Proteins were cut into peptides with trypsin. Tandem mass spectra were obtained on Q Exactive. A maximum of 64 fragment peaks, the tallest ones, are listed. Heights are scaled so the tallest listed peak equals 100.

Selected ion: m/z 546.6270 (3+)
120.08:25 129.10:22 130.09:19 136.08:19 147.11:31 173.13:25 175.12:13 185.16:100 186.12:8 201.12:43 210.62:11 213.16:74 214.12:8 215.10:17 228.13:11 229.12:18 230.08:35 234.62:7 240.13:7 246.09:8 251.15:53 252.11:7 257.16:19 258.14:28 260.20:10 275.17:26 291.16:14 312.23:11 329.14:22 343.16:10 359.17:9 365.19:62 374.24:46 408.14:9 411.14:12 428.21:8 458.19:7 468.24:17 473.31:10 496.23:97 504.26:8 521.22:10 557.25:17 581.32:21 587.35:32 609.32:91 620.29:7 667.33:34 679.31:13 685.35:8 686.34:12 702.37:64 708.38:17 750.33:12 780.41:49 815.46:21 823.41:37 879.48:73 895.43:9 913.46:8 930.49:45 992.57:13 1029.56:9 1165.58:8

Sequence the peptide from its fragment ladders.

The precursor appears at m/z 546.6270 with charge 3+; its neutral mass is 1636.859 Da.

With water plus a proton (19.018) as the starting point, the y ladder from the C-terminus reads:
y1 147.11: +128.09 = K
y2 275.17: +128.06 = Q
y3 374.24: +99.07 = V
y4 473.31: +99.07 = V
y5 587.35: +114.04 = N
y6 702.37: +115.02 = D
y7 815.46: +113.09 = L/I
y8 930.49: +115.03 = D
y9 1029.56: +99.07 = V
Going from the last y ion to the whole peptide (MH+): 608.31 = an unassigned stretch

Series: b; read from: N-terminus; start: a proton (1.007):
b2 251.15: +250.14 = a gap (could be H + L/I, in either order)
b3 365.19: +114.04 = N
b4 496.23: +131.04 = M
b5 609.32: +113.09 = L/I
b6 708.38: +99.06 = V
b7 823.41: +115.03 = D

These singly charged ions give only part of the sequence: (250.14 Da)NMLVDLDNVVQK. I and L are not distinguished.

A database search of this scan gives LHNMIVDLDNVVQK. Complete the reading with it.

- LH: calculated 250.143, observed 250.14
The peptide's calculated mass is 1636.861 Da.

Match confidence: 99%
Peak labels: 129.10 -> y1-H2O, 130.09 -> y1-NH3, 147.11 -> y1, 185.16 -> internal-IV-CO, 186.12 -> internal-NV-CO, 201.12 -> internal-DL-CO, 213.16 -> internal-IV, 214.12 -> internal-NV, 215.10 -> internal-VD, 228.13 -> internal-VQ, 229.12 -> internal-DL, 230.08 -> internal-DN, 246.09 -> internal-NM, 251.15 -> b2, 252.11 -> internal-HN, 257.16 -> y2-H2O, 258.14 -> y2-NH3, 275.17 -> y2, 329.14 -> internal-DNV, 343.16 -> internal-LDN, 359.17 -> internal-NMI, 365.19 -> b3, 374.24 -> y3, 428.21 -> internal-DNVV, 458.19 -> internal-DLDN, 468.24 -> a4, 473.31 -> y4, 496.23 -> b4, 581.32 -> a5, 587.35 -> y5, 609.32 -> b5, 685.35 -> y6-NH3, 702.37 -> y6, 708.38 -> b6, 815.46 -> y7, 823.41 -> b7, 913.46 -> y8-NH3, 930.49 -> y8, 1029.56 -> y9